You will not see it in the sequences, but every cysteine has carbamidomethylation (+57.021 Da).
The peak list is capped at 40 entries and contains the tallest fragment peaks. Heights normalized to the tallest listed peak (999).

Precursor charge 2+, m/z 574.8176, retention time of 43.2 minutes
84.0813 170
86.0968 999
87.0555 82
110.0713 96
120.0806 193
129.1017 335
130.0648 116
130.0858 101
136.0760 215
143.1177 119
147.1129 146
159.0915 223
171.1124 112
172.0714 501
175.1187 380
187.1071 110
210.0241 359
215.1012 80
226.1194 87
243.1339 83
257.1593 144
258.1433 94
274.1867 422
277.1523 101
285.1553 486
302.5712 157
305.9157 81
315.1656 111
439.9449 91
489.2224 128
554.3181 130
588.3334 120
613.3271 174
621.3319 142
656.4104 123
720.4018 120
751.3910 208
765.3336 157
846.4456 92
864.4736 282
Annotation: 84.08 is imm(K-17) | 86.10 is imm(L/I) | 87.06 is a1 | 129.10 is y1-18 | 130.09 is y1-17 | 136.08 is imm(Y) | 143.12 is GI-28 internal | 147.11 is y1 | 171.11 is GI internal | 172.07 is b2 | 243.13 is LE internal | 257.16 is a3 | 258.14 is y2-17 | 277.15 is IY internal | 285.16 is b3 | 588.33 is y5 | 751.39 is y6 | 864.47 is y7
Best match: NGIIYLEAQK [0.99]
Mass error: -2.7 ppm
Intensity explained: 55%
Protein: Probable Xaa-Pro aminopeptidase PEPP (ASPBRDRAFT_135871, A0A1L9U7G4)
Neutral mass: 1147.621 Da

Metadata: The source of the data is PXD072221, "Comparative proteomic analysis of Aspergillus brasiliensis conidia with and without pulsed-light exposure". The sample was obtained from Aspergillus brasiliensis CBS 101740. The sample: strain: CBS 101740; material: conidia; treatment: untreated control; dose: 0 J/cm2. Enzymatic digestion was performed using trypsin. MS used: Q Exactive HF.